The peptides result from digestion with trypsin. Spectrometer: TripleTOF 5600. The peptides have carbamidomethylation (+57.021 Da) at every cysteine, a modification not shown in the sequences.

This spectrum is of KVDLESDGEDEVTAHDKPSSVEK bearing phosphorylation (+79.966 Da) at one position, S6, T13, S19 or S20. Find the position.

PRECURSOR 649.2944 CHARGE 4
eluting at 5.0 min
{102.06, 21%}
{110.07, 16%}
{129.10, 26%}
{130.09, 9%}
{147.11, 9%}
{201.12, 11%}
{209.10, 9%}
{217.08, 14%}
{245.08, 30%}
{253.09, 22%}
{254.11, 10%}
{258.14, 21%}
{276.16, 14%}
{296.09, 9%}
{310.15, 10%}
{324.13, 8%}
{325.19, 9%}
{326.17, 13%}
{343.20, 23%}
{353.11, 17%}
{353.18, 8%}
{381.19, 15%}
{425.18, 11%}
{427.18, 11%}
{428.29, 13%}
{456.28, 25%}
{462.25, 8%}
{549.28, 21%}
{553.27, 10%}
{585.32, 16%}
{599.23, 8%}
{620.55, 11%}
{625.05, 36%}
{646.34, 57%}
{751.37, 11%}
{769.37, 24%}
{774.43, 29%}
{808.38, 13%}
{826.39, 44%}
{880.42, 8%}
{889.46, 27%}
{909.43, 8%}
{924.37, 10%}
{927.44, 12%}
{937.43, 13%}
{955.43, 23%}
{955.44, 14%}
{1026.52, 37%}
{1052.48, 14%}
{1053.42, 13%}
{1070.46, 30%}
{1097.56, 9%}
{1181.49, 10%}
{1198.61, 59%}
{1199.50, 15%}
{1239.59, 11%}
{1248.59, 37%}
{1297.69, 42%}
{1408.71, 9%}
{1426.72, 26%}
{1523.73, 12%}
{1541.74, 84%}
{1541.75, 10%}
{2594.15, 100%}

The residue carrying it is S6: KVDLES[Phospho]DGEDEVTAHDKPSSVEK. Localization to S6 is in line with b9 at 1053.42, y11 at 1198.61 and y13 at 1426.72; localization to T13 is not. With the modification on S6 there is a fit to y6 at 646.34, y9 at 1026.52 and y11 at 1198.61; with it on S19 there is not. There is a fit between y6 at 646.34, y9 at 1026.52 and y11 at 1198.61 and S6, and none between y6 at 646.34, y9 at 1026.52 and y11 at 1198.61 and S20.

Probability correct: 99%
Fragment matches: 102.06 imm E | 110.07 imm H | 129.10 y1-18 | 130.09 y1-17 | 147.11 y1 | 201.12 int VT | 209.10 int AH | 217.08 int ED-28 | 245.08 int ED | 253.09 int HD | 258.14 y2-18 | 276.16 y2 | 310.15 int TAH | 324.13 int AHD | 325.19 b3-18 | 326.17 b3-17 | 343.20 b3 | 381.19 int HDK | 425.18 b7-18^2+ | 428.29 a4 | 456.28 b4 | 462.25 y4 | 549.28 y5 | 585.32 b5 | 646.34 y6 | 769.37 b7-98 | 774.43 y7 | 826.39 b8-98 | 889.46 y8 | 924.37 b8 | 955.44 b9-98 | 1026.52 y9 | 1053.42 b9 | 1070.46 b10-98 | 1097.56 y10 | 1198.61 y11 | 1199.50 b11-98 | 1408.71 y13-18 | 1426.72 y13 | 1523.73 y14-18 | 1541.75 y14 | 2594.15 precursor